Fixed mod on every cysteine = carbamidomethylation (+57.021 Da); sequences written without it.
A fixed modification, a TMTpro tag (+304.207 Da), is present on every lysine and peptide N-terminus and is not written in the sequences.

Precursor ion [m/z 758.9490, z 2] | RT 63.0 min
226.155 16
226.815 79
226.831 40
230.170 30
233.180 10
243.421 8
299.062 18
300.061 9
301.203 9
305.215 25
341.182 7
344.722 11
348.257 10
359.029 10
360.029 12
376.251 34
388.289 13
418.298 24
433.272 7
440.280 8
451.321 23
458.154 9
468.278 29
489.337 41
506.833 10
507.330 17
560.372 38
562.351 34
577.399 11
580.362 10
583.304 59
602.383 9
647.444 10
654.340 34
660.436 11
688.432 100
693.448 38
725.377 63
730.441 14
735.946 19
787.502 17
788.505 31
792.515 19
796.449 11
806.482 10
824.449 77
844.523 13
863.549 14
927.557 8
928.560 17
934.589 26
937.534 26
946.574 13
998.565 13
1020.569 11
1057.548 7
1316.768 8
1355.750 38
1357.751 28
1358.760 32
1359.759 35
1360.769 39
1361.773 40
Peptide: YDAAVIT(fo)K
Confidence: probable, 90%
Chemical formula: C57[13C]14H115N11[15N]4O20
Error: +2.7 ppm
Bonds covered: 7 of 7
Protein's organism: Bdellovibrio bacteriovorus
Neutral mass: 1515.883 Da
Order not fixed by the main ion series: none
Annotated peaks:
305.22  cleaved tag
440.28  a1+
451.32  y1+
468.28  b1+
562.35  y2-H2O+
580.36  y2+
583.30  b2+
654.34  b3+
693.45  y3+
725.38  b4+
792.52  y4+
796.45  a5+
824.45  b5+
863.55  y5+
934.59  y6+
937.53  b6+

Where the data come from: The proteins had been digested by trypsin. Analysis was carried out on Orbitrap Fusion Lumos.